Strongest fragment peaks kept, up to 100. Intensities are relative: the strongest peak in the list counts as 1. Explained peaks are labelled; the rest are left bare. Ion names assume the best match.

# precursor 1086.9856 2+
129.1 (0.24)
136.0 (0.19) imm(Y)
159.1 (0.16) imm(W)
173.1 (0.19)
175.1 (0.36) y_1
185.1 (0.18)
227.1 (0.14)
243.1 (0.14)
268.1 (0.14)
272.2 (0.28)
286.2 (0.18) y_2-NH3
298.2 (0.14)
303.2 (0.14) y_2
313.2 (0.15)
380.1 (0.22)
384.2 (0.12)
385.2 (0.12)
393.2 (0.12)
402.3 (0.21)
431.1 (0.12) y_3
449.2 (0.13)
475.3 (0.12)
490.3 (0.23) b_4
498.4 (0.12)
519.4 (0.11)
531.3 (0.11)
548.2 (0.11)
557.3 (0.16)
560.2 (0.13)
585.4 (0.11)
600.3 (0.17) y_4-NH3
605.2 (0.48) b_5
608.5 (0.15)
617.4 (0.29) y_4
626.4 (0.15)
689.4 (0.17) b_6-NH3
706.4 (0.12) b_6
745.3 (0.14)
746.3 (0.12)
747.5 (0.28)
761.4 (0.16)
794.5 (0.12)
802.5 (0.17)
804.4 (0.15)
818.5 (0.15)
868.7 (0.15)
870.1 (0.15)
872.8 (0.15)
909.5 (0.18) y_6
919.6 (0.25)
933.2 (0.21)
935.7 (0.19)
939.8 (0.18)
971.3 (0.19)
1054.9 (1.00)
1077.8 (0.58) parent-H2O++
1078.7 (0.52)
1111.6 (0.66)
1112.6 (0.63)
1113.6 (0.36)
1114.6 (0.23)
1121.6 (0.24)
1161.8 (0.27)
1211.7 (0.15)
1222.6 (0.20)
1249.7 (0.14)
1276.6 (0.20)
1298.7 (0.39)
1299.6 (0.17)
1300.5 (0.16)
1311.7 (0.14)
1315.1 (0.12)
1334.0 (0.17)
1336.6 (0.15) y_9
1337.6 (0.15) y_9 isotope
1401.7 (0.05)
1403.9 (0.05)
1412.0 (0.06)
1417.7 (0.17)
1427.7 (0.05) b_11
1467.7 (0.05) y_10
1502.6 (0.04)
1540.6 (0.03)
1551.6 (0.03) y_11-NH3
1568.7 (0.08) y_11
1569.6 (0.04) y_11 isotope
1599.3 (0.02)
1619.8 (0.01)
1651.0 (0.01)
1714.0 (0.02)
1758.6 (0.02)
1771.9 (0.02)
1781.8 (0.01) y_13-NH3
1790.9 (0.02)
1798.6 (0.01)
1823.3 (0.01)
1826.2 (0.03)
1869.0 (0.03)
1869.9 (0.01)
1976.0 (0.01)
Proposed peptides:
#1 SMRDDTMWQLYEWQQR (almost certain, 99%)
Modifications: none; Chemical formula: C94H137N27O29S2; Error: +2.3 ppm; Explained intensity: 23%; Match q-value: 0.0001; Source protein: Pleckstrin homology domain containing, family A member 5 (Plekha5, E9Q6H8); Location: 500-515

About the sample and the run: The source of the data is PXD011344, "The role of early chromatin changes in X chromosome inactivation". Biological source: Mus musculus. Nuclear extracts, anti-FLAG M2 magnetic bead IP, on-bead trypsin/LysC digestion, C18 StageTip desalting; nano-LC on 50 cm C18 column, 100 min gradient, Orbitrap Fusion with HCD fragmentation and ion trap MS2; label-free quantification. Recorded for this sample: strain: TX1072 female embryonic stem cell line or derived clone; material: embryonic stem cell nuclear extract; extract: anti-FLAG immunoprecipitation, on-bead digest. Protein cleavage by trypsin. The measurements used Orbitrap Fusion as the mass spectrometer and HCD for fragmentation. Fragment m/z values are accurate only to about 0.5.